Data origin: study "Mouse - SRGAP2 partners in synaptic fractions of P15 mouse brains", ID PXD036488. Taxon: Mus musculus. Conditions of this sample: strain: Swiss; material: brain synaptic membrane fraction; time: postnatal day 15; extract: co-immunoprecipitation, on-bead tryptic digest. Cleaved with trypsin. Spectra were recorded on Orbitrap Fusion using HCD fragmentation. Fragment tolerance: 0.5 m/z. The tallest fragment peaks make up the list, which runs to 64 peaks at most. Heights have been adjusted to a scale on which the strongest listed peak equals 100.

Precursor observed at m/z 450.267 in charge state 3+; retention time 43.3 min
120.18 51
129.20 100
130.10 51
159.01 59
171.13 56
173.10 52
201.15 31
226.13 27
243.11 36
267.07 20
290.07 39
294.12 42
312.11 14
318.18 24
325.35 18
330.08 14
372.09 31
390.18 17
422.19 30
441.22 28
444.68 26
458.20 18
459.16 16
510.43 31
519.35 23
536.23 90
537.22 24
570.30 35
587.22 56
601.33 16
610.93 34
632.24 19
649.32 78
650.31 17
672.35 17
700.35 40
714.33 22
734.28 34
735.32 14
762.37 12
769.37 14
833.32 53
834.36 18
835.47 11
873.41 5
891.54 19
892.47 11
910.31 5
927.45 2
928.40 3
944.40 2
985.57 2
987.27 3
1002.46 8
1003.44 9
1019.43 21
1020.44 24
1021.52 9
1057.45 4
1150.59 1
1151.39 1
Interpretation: KSLEELLNKFK, confident, 99%
Mods: none; Explained intensity: 40%; Source protein: Exocyst complex component 2 (Exoc2, Q9D4H1); Species: Mus musculus; Residues whose order the peaks leave open: S2-L3, F10-K11
Fragment annotation: 294.12 = y(2) +FK | 422.19 = y(3) +K | 536.23 = y(4) +N | 649.32 = y(5) +L | 325.35 = y(5)^2+ | 762.37 = y(6) +L | 891.54 = y(7) +E | 1020.44 = y(8) +E | 610.93 = y(10)^2+ +SL | 458.20 = b(4) | 587.22 = b(5) +E | 700.35 = b(6) +L | 927.45 = b(8) +LN | 873.41 = y(7)-H2O | 1002.46 = y(8)-H2O | 1003.44 = y(8)-NH3 | 312.11 = b(3)-NH3 | 441.22 = b(4)-NH3 | 120.18 = immonium F | 537.22 = y(4) isotope | 650.31 = y(5) isotope | 892.47 = y(7) isotope | 1021.52 = y(8) isotope